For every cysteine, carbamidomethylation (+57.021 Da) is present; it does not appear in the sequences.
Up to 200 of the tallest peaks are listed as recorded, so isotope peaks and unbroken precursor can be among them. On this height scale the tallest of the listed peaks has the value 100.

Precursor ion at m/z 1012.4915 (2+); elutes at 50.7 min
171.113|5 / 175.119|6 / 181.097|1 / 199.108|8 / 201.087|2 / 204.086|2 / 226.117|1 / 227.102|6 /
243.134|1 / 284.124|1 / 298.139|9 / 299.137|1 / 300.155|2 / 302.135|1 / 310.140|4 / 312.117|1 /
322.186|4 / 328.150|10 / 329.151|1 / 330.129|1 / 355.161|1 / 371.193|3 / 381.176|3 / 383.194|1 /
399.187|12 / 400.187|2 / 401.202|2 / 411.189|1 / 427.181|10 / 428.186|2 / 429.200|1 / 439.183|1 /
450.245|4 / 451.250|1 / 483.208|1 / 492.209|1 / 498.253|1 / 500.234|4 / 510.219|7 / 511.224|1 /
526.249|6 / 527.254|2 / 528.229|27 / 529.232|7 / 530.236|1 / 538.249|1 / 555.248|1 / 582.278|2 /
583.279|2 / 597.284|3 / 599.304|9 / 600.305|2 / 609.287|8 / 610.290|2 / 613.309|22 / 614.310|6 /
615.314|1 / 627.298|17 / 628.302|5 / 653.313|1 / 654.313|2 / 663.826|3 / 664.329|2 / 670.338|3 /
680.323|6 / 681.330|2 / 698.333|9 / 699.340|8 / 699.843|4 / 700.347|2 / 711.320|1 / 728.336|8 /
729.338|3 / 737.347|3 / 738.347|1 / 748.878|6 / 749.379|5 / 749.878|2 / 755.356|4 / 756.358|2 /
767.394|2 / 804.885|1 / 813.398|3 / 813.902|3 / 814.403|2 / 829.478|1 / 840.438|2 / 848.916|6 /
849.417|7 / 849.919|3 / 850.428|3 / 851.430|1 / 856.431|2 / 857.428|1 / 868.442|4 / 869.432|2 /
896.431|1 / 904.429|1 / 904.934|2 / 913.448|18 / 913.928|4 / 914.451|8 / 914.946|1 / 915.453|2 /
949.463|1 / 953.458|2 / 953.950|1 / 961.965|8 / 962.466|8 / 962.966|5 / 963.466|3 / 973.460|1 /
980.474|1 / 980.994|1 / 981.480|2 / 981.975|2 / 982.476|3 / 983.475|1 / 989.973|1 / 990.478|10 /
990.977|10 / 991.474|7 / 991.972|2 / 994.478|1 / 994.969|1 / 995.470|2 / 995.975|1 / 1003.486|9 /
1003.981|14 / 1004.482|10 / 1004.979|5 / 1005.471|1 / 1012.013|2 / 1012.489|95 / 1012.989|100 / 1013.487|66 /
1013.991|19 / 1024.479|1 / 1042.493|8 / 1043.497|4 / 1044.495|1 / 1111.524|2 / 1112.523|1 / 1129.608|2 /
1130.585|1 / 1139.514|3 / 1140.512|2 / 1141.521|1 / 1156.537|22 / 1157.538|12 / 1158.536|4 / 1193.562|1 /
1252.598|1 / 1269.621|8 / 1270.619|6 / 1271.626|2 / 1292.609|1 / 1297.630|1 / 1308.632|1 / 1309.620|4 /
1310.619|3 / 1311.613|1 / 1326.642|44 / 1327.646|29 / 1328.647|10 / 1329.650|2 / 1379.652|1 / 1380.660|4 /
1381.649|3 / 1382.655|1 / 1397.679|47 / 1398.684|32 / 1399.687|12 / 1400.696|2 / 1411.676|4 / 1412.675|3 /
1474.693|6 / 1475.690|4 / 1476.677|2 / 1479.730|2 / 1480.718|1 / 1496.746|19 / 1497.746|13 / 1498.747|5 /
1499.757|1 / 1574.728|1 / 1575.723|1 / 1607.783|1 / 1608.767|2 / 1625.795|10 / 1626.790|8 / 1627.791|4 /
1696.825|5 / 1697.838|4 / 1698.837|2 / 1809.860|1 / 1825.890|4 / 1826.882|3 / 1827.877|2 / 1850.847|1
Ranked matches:
1. TPEAEVAGLNEGKDYQFR (confidence 0.99)
PTMs: none | Chemical formula: C88H134N24O31 | Error: +1.9 ppm | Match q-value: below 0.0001 | Precursor neutral mass: 2022.968 Da
Annotated peaks: 171.113 -> a2, 175.119 -> y1, 181.097 -> b2-H2O, 199.108 -> b2, 201.087 -> int. EA, 227.102 -> int. PE, 298.139 -> int. PEA, 300.155 -> a3, 310.140 -> b3-H2O, 312.117 -> int. EAE-H2O, 322.186 -> y2, 328.150 -> b3, 329.151 -> b3+i, 330.129 -> int. EAE, 371.193 -> a4, 381.176 -> b4-H2O, 399.187 -> b4, 400.187 -> b4+i, 427.181 -> int. PEAE, 428.186 -> int. PEAE+i, 429.200 -> int. EAEV, 450.245 -> y3, 451.250 -> y3+i, 500.234 -> a5, 510.219 -> b5-H2O, 511.224 -> b5-H2O+i, 526.249 -> int. PEAEV, 527.254 -> int. PEAEV+i, 528.229 -> b5, 529.232 -> b5+i, 530.236 -> b5+2i, 597.284 -> int. PEAEVA, 599.304 -> a6, 600.305 -> a6+i, 609.287 -> b6-H2O, 610.290 -> b6-H2O+i, 613.309 -> y4, 614.310 -> y4+i, 615.314 -> y4+2i, 627.298 -> b6, 628.302 -> b6+i, 663.826 -> y11^2, 664.329 -> y11^2+i, 670.338 -> a7, 680.323 -> b7-H2O, 681.330 -> b7-H2O+i, 698.333 -> b7, 699.340 -> b7+i, 700.347 -> b7+2i, 728.336 -> y5, 729.338 -> y5+i, 737.347 -> b8-H2O, 738.347 -> b8-H2O+i, 748.878 -> y13^2, 749.379 -> y13^2+i, 749.878 -> y13^2+2i, 755.356 -> b8, 756.358 -> b8+i, 804.885 -> y14-NH3^2, 813.398 -> y14^2, 813.902 -> y14^2+i, 814.403 -> y14^2+2i, 848.916 -> y15^2, 849.417 -> y15^2+i, 849.919 -> y15^2+2i, 850.428 -> y15^2+3i, 856.431 -> y6, 857.428 -> y6+i, 868.442 -> b9, 896.431 -> y7-NH3, 904.429 -> y16-H2O^2, 904.934 -> y16-NH3^2, 913.448 -> y7, 914.451 -> y7+i, 915.453 -> y7+2i, 953.458 -> y17-NH3^2, 961.965 -> y17^2, 962.466 -> y17^2+i, 962.966 -> y17^2+2i, 963.466 -> y17^2+3i, 982.476 -> b10, 983.475 -> b10+i, 1003.486 -> prec-H2O^2, 1003.981 -> prec-NH3^2, 1004.482 -> prec-NH3^2+i, 1004.979 -> prec-NH3^2+2i, 1012.489 -> prec^2, 1012.989 -> prec^2+i, 1013.487 -> prec^2+2i, 1013.991 -> prec^2+3i, 1024.479 -> y8-H2O, 1042.493 -> y8, 1043.497 -> y8+i, 1044.495 -> y8+2i, 1111.524 -> b11, 1112.523 -> b11+i, 1139.514 -> y9-NH3, 1140.512 -> y9-NH3+i, 1141.521 -> y9-NH3+2i, 1156.537 -> y9, 1157.538 -> y9+i, 1158.536 -> y9+2i, 1252.598 -> y10-NH3, 1269.621 -> y10, 1270.619 -> y10+i, 1271.626 -> y10+2i, 1308.632 -> y11-H2O, 1309.620 -> y11-NH3, 1310.619 -> y11-NH3+i, 1311.613 -> y11-NH3+2i, 1326.642 -> y11, 1327.646 -> y11+i, 1328.647 -> y11+2i, 1329.650 -> y11+3i, 1380.660 -> y12-NH3, 1397.679 -> y12, 1398.684 -> y12+i, 1399.687 -> y12+2i, 1400.696 -> y12+3i, 1411.676 -> b14, 1412.675 -> b14+i, 1479.730 -> y13-NH3, 1496.746 -> y13, 1497.746 -> y13+i, 1498.747 -> y13+2i, 1499.757 -> y13+3i, 1574.728 -> b15, 1575.723 -> b15+i, 1607.783 -> y14-H2O, 1608.767 -> y14-NH3, 1625.795 -> y14, 1626.790 -> y14+i, 1627.791 -> y14+2i, 1696.825 -> y15, 1697.838 -> y15+i, 1698.837 -> y15+2i

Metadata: Source species: Nasonia vitripennis. Proteomic profiling of heads, legs and testes of Nasonia vitripennis males across four successive pupal stages (white, red-eyed white, bicolor, black nymph), with a focus on testis differentiation. Each tissue and stage was sampled as three independent pools of 64 wasps. Digested with trypsin. The instrument in this experiment was Q Exactive HF.